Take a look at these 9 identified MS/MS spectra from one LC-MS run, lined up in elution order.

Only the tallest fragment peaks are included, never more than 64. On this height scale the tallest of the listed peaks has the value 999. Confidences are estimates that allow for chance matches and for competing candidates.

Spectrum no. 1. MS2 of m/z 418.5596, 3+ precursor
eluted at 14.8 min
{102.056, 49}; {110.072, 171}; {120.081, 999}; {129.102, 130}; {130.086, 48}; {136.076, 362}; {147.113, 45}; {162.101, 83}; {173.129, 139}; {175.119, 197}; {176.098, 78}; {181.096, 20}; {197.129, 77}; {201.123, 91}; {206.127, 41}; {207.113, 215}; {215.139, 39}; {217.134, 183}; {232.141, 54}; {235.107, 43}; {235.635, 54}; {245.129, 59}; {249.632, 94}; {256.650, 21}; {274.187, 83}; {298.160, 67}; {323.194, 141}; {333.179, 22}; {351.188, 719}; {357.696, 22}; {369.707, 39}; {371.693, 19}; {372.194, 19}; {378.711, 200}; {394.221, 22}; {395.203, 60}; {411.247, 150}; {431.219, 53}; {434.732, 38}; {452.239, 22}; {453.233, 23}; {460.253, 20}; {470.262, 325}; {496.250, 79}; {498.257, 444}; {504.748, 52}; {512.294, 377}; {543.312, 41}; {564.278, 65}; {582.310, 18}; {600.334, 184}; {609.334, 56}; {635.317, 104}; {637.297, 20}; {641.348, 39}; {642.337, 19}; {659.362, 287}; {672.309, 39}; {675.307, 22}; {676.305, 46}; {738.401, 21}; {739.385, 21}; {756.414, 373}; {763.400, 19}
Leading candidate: RGHFPFTHVR
Match confidence: 99%
Marked peaks: 175.119 (y1) | 274.187 (y2) | 411.247 (y3) | 206.127 (y3++) | 512.294 (y4) | 256.650 (y4++) | 659.362 (y5) | 756.414 (y6) | 378.711 (y6++) | 351.188 (b3) | 176.098 (b3++) | 498.257 (b4) | 249.632 (b4++) | 298.160 (b5++) | 371.693 (b6++) | 394.221 (y3-NH3) | 641.348 (y5-H2O) | 642.337 (y5-NH3) | 738.401 (y6-H2O) | 739.385 (y6-NH3) | 369.707 (y6-H2O++) | 333.179 (b3-H2O) | 323.194 (a3) | 470.262 (a4) | 217.134 (int. FP-CO) | 245.129 (int. FP) | 110.072 (imm H) | 120.081 (imm F)

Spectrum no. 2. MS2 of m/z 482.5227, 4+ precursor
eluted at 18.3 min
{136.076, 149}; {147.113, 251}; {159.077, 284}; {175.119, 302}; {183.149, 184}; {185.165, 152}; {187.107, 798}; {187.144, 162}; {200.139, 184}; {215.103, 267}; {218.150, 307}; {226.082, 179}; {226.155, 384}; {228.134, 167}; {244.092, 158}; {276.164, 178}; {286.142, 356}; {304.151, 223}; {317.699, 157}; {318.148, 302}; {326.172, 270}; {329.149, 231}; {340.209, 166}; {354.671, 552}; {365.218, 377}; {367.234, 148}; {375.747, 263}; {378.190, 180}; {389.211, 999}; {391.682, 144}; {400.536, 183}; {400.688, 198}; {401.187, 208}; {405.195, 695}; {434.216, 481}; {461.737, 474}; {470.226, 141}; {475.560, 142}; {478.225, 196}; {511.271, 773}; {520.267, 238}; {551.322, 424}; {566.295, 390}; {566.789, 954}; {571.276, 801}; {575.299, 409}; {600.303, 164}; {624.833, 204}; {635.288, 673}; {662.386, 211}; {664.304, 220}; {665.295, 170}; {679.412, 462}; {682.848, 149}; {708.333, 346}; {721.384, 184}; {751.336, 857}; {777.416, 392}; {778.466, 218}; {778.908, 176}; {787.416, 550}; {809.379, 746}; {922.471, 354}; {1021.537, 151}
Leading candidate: KPKPIDVQVITHHMQR
Match confidence: 99%
Marked peaks: 175.119 (y1) | 434.216 (y3) | 571.276 (y4) | 286.142 (y4++) | 708.333 (y5) | 354.671 (y5++) | 809.379 (y6) | 405.195 (y6++) | 922.471 (y7) | 461.737 (y7++) | 1021.537 (y8) | 511.271 (y8++) | 575.299 (y9++) | 624.833 (y10++) | 787.416 (y13++) | 226.155 (b2) | 679.412 (b6) | 340.209 (b6++) | 566.295 (y9-H2O++) | 566.789 (y9-NH3++) | 778.908 (y13-NH3++) | 662.386 (b6-NH3) | 187.107 (int. DV-CO) | 200.139 (int. VQ-CO) | 215.103 (int. DV) | 228.134 (int. VQ) | 326.172 (int. PID) | 551.322 (int. PKPID)

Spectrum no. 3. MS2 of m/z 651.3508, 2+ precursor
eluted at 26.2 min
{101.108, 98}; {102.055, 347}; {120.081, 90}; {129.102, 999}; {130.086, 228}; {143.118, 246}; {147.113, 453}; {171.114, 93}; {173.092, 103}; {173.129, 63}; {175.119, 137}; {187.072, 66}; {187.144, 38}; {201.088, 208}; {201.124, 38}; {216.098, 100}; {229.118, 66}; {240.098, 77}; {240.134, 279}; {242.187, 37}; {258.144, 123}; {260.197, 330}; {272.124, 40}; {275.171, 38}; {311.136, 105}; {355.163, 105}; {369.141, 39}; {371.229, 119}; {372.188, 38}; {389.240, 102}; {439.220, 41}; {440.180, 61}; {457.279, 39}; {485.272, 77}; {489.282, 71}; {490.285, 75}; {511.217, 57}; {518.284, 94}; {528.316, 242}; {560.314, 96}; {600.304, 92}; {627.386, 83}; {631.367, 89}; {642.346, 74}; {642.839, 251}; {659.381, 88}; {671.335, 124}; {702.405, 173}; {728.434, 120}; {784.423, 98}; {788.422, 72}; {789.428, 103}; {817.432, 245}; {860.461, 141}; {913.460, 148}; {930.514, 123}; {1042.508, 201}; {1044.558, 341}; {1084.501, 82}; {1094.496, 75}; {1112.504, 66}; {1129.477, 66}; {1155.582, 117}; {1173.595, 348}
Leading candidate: KENIDALEELK
Match confidence: 99%
Marked peaks: 147.113 (y1) | 260.197 (y2) | 389.240 (y3) | 518.284 (y4) | 631.367 (y5) | 702.405 (y6) | 817.432 (y7) | 930.514 (y8) | 1044.558 (y9) | 1173.595 (y10) | 258.144 (b2) | 372.188 (b3) | 485.272 (b4) | 600.304 (b5) | 671.335 (b6) | 784.423 (b7) | 913.460 (b8) | 1042.508 (b9) | 1155.582 (b10) | 129.102 (y1-H2O) | 130.086 (y1-NH3) | 242.187 (y2-H2O) | 371.229 (y3-H2O) | 240.134 (b2-H2O) | 355.163 (b3-NH3) | 101.108 (a1) | 457.279 (a4) | 642.346 (precursor-H2O++) | 642.839 (precursor-NH3++) | 187.072 (int. DA) | 201.124 (int. ID-CO) | 229.118 (int. ID) | 102.055 (imm E)

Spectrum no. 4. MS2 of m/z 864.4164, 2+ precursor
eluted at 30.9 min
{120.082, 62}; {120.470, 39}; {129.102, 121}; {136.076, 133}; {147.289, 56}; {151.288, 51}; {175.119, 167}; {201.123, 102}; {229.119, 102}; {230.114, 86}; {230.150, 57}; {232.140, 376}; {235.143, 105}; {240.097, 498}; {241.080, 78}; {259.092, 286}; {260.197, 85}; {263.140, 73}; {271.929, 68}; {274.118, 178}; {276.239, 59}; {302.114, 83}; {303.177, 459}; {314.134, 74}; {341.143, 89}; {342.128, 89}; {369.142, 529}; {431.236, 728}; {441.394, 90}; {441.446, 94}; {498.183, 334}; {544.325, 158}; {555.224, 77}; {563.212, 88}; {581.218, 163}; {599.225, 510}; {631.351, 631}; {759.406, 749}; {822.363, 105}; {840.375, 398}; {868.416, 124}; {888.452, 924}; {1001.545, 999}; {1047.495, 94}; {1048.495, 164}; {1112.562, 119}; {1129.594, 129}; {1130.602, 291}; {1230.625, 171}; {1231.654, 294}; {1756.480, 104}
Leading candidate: [-17.0265]-QQEETQLEQSIQAGR
Match confidence: 99%
Marked peaks: 175.119 (y1) | 232.140 (y2) | 303.177 (y3) | 431.236 (y4) | 544.325 (y5) | 631.351 (y6) | 759.406 (y7) | 888.452 (y8) | 1001.545 (y9) | 1129.594 (y10) | 240.097 (b2) | 369.142 (b3) | 498.183 (b4) | 599.225 (b5) | 840.375 (b7) | 1112.562 (y10-NH3) | 581.218 (b5-H2O) | 822.363 (b7-H2O) | 341.143 (a3) | 201.123 (int. SI) | 230.114 (int. TQ) | 241.080 (int. EE-H2O) | 259.092 (int. EE)

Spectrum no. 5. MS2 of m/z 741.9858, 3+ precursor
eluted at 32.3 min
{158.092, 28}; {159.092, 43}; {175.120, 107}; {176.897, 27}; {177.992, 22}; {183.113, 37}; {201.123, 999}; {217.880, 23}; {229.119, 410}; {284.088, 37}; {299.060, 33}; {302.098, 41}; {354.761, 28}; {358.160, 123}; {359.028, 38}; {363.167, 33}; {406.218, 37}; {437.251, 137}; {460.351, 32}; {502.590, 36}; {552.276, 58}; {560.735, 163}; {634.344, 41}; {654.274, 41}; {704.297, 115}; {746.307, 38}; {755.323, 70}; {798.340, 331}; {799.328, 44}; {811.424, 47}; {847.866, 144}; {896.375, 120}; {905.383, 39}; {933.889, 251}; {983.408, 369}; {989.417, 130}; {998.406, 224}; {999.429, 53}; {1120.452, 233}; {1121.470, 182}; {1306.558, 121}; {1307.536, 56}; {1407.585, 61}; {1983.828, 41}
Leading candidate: DLEGDVSTTWHSNDDDVYR
Match confidence: 99%
Marked peaks: 175.120 (y1) | 437.251 (y3) | 552.276 (y4) | 896.375 (y7) | 983.408 (y8) | 1120.452 (y9) | 560.735 (y9++) | 1306.558 (y10) | 1407.585 (y11) | 704.297 (y11++) | 798.340 (y13++) | 847.866 (y14++) | 905.383 (y15++) | 933.889 (y16++) | 998.406 (y17++) | 229.119 (b2) | 358.160 (b3) | 158.092 (y1-NH3) | 746.307 (y12-NH3++) | 989.417 (y17-H2O++) | 201.123 (a2) | 284.088 (int. EGD-H2O) | 302.098 (int. EGD) | 159.092 (imm W)

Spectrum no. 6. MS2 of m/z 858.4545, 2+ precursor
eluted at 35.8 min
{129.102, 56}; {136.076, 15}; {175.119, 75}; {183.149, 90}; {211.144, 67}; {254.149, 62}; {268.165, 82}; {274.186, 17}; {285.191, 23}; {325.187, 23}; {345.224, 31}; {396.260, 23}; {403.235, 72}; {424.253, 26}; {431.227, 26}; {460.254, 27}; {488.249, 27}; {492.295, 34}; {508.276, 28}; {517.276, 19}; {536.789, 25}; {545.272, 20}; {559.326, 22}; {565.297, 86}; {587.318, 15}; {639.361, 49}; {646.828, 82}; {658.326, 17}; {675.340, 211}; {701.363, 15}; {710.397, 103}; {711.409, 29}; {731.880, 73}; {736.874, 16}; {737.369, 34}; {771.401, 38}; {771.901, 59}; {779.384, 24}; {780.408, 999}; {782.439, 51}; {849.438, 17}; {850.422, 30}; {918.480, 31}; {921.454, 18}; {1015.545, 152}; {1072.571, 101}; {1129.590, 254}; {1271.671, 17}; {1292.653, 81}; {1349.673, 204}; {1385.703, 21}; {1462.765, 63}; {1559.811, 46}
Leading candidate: GVPLGYGGPHAAFFAVR
Match confidence: 99%
Marked peaks: 175.119 (y1) | 274.186 (y2) | 345.224 (y3) | 492.295 (y4) | 639.361 (y5) | 710.397 (y6) | 1015.545 (y9) | 508.276 (y9++) | 1072.571 (y10) | 536.789 (y10++) | 1129.590 (y11) | 565.297 (y11++) | 1292.653 (y12) | 646.828 (y12++) | 1349.673 (y13) | 675.340 (y13++) | 1462.765 (y14) | 731.880 (y14++) | 1559.811 (y15) | 780.408 (y15++) | 254.149 (b3) | 424.253 (b5) | 587.318 (b6) | 701.363 (b8) | 771.401 (b16++) | 771.901 (y15-NH3++) | 129.102 (a2) | 396.260 (a5) | 559.326 (a6) | 183.149 (int. PL-CO) | 211.144 (int. PL) | 268.165 (int. PLG) | 431.227 (int. PLGY) | 488.249 (int. PLGYG) | 545.272 (int. PLGYGG) | 136.076 (imm Y)

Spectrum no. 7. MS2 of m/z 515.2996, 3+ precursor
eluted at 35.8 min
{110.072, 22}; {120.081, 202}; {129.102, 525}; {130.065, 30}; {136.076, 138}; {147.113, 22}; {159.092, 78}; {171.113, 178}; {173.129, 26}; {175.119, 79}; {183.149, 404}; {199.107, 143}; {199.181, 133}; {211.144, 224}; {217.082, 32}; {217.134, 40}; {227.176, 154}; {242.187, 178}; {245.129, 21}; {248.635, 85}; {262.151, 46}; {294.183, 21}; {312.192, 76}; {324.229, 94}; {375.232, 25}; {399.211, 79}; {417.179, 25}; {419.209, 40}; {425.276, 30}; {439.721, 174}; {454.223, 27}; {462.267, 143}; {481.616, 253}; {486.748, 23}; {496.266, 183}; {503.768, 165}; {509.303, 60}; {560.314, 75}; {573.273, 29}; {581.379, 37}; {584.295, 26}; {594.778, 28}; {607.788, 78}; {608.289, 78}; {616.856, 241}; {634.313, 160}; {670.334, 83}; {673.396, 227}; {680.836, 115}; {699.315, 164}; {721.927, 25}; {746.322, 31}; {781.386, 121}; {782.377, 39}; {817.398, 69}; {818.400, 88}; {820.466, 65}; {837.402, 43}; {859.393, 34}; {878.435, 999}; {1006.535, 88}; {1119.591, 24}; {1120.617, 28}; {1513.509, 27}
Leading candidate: TPLILKPFGN[+0.9840]SISR
Match confidence: 99%
Marked peaks: 175.119 (y1) | 262.151 (y2) | 375.232 (y3) | 462.267 (y4) | 634.313 (y6) | 781.386 (y7) | 878.435 (y8) | 439.721 (y8++) | 1006.535 (y9) | 503.768 (y9++) | 560.314 (y10++) | 616.856 (y11++) | 673.396 (y12++) | 721.927 (y13++) | 481.616 (y13+++) | 199.107 (b2) | 312.192 (b3) | 425.276 (b4) | 245.129 (y2-NH3) | 294.183 (b3-H2O) | 171.113 (a2) | 509.303 (precursor-H2O+++) | 183.149 (int. PL-CO) | 199.181 (int. LI-CO) | 211.144 (int. PL) | 227.176 (int. LI) | 242.187 (int. LK) | 324.229 (int. PLI) | 417.179 (int. PFGN[+0.9840]) | 120.081 (imm F)

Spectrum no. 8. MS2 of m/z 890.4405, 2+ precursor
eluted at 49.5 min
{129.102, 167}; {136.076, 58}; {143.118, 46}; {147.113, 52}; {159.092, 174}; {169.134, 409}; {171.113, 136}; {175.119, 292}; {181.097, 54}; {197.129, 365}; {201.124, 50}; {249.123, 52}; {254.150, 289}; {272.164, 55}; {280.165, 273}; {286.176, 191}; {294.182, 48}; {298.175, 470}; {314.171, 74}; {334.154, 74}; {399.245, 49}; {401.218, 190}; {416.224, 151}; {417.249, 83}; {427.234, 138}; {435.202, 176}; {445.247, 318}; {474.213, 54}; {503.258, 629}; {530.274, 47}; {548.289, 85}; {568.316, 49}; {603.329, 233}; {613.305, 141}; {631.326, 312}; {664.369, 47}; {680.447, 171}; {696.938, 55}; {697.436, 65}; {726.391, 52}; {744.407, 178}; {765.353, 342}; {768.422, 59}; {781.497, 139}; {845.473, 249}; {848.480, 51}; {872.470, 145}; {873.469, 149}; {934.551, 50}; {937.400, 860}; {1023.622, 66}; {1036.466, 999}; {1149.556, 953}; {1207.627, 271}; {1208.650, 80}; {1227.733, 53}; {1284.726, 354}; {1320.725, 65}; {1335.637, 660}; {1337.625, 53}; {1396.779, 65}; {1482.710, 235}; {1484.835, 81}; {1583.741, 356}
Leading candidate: PVTFWIVGDFDSPSGR
Match confidence: 99%
Marked peaks: 175.119 (y1) | 416.224 (y4) | 503.258 (y5) | 765.353 (y7) | 937.400 (y9) | 1036.466 (y10) | 1149.556 (y11) | 1335.637 (y12) | 1482.710 (y13) | 1583.741 (y14) | 197.129 (b2) | 298.175 (b3) | 445.247 (b4) | 631.326 (b5) | 744.407 (b6) | 280.165 (b3-H2O) | 427.234 (b4-H2O) | 613.305 (b5-H2O) | 726.391 (b6-H2O) | 169.134 (a2) | 417.249 (a4) | 603.329 (a5) | 201.124 (int. VT) | 249.123 (int. TF) | 334.154 (int. FW) | 435.202 (int. TFW) | 548.289 (int. TFWI) | 159.092 (imm W)

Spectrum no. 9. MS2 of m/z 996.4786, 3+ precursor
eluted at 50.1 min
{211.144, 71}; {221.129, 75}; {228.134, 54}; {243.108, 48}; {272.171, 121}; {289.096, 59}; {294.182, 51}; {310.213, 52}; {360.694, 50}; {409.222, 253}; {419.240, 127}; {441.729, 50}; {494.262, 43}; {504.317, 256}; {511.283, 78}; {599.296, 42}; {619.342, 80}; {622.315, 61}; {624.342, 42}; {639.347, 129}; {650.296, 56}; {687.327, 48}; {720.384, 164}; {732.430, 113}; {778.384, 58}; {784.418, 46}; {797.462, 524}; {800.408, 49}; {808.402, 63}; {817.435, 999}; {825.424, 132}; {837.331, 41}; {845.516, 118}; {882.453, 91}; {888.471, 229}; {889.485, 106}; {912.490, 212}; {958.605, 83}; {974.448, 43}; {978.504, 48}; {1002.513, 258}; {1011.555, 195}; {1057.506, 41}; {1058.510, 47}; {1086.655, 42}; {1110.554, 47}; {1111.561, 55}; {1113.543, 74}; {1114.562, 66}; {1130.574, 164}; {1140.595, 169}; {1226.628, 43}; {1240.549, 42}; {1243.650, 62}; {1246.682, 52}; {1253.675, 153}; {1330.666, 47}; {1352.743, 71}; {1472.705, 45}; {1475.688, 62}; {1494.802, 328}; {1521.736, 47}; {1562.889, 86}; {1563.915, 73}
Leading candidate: [+42.0106]-M[+15.9949]QSLVQWGLDSYDYLQNAPPGFFPR
Match confidence: 90%
Marked peaks: 272.171 (y2) | 419.240 (y3) | 720.384 (y6) | 360.694 (y6++) | 817.435 (y7) | 409.222 (y7++) | 888.471 (y8) | 1002.513 (y9) | 1130.574 (y10) | 1243.650 (y11) | 1521.736 (y13) | 800.408 (y7-NH3) | 1113.543 (y10-NH3) | 1226.628 (y11-NH3)

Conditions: Sample species: Homo sapiens. The sample: run type: fraction series; strain: Hep3B; material: cells; health: hepatocellular carcinoma; method: Q Exactive, data-dependent LC-MS/MS; fraction: fraction 18. Fragmentation = HCD.